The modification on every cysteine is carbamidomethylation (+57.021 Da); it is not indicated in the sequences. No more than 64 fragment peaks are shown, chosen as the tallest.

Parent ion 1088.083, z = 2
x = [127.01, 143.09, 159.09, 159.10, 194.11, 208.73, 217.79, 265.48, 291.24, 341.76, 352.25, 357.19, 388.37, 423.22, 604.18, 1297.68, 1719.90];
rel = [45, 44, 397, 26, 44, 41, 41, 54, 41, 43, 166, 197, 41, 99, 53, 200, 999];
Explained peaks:
1297.68,y13
1719.90,y17
357.19,b3
423.22,int PPID
159.09,immonium W
What it could be:
#1 GLWVPPIDPLFGEAPPLSGGR: 0.60
Neutral mass: 2174.151 Da

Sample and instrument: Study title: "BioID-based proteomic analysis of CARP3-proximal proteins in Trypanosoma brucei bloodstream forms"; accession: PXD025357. The sample was obtained from Trypanosoma brucei. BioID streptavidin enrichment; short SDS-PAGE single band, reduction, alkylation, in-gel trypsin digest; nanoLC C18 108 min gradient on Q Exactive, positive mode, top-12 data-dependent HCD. Experimental condition: material: cells; time: bloodstream form. Digestion protease: trypsin. Spectrometer: Q Exactive. Fragments with a clear isotope pattern were recalculated as singly charged ions.